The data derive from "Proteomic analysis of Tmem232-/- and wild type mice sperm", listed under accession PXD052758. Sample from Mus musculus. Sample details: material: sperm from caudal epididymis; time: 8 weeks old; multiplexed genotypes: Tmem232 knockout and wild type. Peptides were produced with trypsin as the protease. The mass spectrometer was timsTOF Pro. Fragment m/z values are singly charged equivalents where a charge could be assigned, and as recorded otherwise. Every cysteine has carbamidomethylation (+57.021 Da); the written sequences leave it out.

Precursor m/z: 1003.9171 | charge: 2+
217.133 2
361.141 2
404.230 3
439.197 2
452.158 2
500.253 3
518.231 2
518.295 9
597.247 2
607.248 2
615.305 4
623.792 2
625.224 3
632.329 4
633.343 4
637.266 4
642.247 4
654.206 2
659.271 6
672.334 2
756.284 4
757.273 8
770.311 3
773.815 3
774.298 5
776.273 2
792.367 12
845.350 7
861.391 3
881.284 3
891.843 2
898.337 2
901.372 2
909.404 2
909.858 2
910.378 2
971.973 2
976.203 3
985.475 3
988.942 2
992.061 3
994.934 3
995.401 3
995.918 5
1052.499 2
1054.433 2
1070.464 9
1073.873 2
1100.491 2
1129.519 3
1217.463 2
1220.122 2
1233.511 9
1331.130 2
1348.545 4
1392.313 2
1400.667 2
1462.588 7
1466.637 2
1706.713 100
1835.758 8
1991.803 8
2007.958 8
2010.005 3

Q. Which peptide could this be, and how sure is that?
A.
1) GDQPFNDYDYCNTELR	near certain

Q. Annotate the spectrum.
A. y13 (1706.713), y6 (792.367), y8 (1070.464), y9 (1233.511), y4 (518.295), b7-NH3 (757.273), y13-NH3^2 (845.350), y11 (1462.588), b6 (659.271), b7 (774.298), y5 (632.329), y5-NH3 (615.305), y10 (1348.545), b7-H2O (756.284), b6-NH3 (642.247), precursor-NH3^2 (995.401)

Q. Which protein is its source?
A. Inactive ribonuclease-like protein 9 (Rnase9, P60154), residues 68 to 83.

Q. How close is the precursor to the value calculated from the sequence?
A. The deviation from the calculated m/z of 1003.9129 is +4.2 ppm.